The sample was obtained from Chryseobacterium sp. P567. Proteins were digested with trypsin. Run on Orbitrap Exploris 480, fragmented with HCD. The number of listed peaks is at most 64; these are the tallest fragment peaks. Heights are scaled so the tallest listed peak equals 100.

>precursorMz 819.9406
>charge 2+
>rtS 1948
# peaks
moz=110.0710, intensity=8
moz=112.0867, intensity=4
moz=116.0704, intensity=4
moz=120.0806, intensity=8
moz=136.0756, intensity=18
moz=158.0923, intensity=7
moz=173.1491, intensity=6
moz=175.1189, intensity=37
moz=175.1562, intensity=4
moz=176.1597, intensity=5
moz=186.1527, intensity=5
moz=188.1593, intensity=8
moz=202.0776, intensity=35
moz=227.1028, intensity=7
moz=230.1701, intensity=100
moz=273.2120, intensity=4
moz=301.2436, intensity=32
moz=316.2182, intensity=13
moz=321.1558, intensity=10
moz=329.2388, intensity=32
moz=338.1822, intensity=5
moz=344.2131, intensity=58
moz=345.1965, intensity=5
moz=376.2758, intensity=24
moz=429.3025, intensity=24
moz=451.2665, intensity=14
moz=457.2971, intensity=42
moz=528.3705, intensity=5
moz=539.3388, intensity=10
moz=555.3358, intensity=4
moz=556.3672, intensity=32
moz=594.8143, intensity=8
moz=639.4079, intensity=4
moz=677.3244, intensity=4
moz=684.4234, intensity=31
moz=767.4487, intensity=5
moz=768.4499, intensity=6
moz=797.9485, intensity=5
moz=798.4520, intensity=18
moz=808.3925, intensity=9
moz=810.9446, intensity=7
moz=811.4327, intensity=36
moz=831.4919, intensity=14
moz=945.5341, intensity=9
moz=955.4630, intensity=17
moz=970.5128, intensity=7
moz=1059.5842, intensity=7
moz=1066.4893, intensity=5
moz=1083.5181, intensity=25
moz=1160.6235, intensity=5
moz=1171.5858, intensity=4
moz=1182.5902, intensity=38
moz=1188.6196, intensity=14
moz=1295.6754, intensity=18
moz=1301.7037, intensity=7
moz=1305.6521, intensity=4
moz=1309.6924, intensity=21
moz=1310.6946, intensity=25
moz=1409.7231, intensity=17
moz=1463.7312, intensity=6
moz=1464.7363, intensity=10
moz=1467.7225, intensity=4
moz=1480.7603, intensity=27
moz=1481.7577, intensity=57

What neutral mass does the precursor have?
A neutral mass of 1637.867 Da follows from (m/z − 1.00728) × 2.

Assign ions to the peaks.
m/z 175.1189: y(1)
m/z 338.1822: y(2)
m/z 451.2665: y(3)
m/z 808.3925: y(6)
m/z 955.4630: y(7)
m/z 1083.5181: y(8)
m/z 1182.5902: y(9)
m/z 1295.6754: y(10)
m/z 344.2131: b(1)
m/z 457.2971: b(2)
m/z 556.3672: b(3)
m/z 684.4234: b(4)
m/z 831.4919: b(5)
m/z 945.5341: b(6)
m/z 1059.5842: b(7)
m/z 1188.6196: b(8)
m/z 1301.7037: b(9)
m/z 158.0923: y(1)-NH3
m/z 321.1558: y(2)-NH3
m/z 677.3244: y(5)-NH3
m/z 1066.4893: y(8)-NH3
m/z 539.3388: b(3)-NH3
m/z 1171.5858: b(8)-NH3
m/z 316.2182: a(1)
m/z 429.3025: a(2)
m/z 528.3705: a(3)
m/z 1160.6235: a(8)
m/z 810.9446: precursor-H2O++
m/z 811.4327: precursor-NH3++
m/z 112.0867: R-NH3 immonium
m/z 120.0806: F immonium
m/z 136.0756: Y immonium
m/z 230.1701: tag ion

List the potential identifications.
[+229.1629]-NIVQFNNELYR (0.99)